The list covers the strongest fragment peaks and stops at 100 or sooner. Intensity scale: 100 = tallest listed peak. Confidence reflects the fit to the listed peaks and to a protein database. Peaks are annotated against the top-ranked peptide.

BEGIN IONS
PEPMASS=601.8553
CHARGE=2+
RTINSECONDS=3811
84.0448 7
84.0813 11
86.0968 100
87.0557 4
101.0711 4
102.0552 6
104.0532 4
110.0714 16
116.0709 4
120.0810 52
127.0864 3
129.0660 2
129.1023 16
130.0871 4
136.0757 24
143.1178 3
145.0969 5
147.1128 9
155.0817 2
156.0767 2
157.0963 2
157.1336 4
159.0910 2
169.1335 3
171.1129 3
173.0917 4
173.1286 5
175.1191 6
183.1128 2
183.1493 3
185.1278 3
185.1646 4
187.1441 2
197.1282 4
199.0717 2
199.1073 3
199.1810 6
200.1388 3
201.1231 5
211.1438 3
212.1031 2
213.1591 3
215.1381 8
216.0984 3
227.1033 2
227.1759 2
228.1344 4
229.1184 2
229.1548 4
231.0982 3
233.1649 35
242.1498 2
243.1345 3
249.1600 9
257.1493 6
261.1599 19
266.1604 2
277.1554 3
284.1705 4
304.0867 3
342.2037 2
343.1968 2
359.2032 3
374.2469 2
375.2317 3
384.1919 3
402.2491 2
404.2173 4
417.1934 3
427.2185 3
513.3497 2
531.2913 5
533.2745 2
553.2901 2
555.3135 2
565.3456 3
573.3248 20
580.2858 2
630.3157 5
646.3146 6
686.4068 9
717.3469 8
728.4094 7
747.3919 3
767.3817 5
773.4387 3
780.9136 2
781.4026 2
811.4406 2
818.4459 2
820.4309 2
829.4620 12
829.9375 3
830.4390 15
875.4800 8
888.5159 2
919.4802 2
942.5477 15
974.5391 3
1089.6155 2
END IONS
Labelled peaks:
m/z 147.1128: y1
m/z 573.3248: y5
m/z 686.4068: y6
m/z 829.4620: y7
m/z 942.5477: y8
m/z 1089.6155: y9
m/z 261.1599: b2
m/z 374.2469: b3
m/z 129.1023: y1-H2O
m/z 130.0871: y1-NH3
m/z 555.3135: y5-H2O
m/z 233.1649: a2
m/z 171.1129: internal PT-CO
m/z 173.1286: internal TV-CO
m/z 183.1128: internal TV-H2O
m/z 183.1493: internal LP-CO
m/z 199.1073: internal PT
m/z 201.1231: internal TV
m/z 211.1438: internal LP
m/z 229.1184: internal VE
m/z 229.1548: internal LE[Methyl]-CO
m/z 257.1493: internal LE[Methyl]
m/z 404.2173: internal FLE[Methyl]
m/z 427.2185: internal PTVE
m/z 84.0448: E-H2O immonium
m/z 84.0813: K-NH3 immonium
m/z 86.0968: L/I immonium
m/z 102.0552: E immonium
m/z 120.0810: F immonium
Possible identities:
#1 IFLE[Methyl]LPTVEK, probability 90%
Modified residues: methylation on E4 | Molecular formula: C58H95N11O16 | Theoretical neutral mass: 1201.6958 Da | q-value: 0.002

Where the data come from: Origin (species): Maribacter sp. MAR_2009_72. The digestion used trypsin. These are HCD spectra acquired on Q Exactive HF.